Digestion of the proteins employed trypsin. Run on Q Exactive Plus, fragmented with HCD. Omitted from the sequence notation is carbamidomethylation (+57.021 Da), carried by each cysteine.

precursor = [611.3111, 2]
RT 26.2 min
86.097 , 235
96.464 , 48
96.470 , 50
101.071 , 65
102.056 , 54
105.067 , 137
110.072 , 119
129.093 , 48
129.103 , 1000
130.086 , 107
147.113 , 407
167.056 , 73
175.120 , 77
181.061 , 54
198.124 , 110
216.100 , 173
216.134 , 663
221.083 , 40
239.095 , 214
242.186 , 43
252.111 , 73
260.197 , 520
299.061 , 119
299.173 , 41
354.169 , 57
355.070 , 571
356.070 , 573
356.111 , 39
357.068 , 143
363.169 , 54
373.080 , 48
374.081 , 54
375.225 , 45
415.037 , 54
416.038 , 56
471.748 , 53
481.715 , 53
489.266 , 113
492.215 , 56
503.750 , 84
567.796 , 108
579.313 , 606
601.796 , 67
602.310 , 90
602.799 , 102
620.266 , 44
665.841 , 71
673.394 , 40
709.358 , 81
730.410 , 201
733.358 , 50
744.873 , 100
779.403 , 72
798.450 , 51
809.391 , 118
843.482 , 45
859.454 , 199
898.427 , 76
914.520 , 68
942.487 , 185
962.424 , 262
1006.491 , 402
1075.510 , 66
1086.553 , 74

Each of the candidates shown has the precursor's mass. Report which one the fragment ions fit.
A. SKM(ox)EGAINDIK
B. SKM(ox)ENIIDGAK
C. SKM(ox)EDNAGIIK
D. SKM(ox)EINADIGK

Best fit: A
Matched fragment ions of the b and y series: 18 for A, 10 for B, 13 for C and 10 for D.

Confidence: 99%
Matched peaks: y1-H2O at 129.103, b2 at 216.134, precursor-CH4SO++ at 579.313, y2 at 260.197, y1 at 147.113, y9 at 1006.491, b9 at 962.424, immonium L/I at 86.097, y7 at 730.410, y8 at 859.454, y9-CH4SO at 942.487, y4 at 489.266, b2-H2O at 198.124, y10++ at 567.796, y1-NH3 at 130.086, precursor-NH3++ at 602.799, precursor-H2O++ at 602.310, y9++ at 503.750, b9-CH4SO at 898.427, b10 at 1075.510, b4 at 492.215, immonium E at 102.056, b3 at 363.169, b9++ at 481.715, y9-CH4SO++ at 471.748, b7 at 733.358, y3 at 375.225, b6 at 620.266, y2-H2O at 242.186, b3-CH4SO at 299.173, y6 at 673.394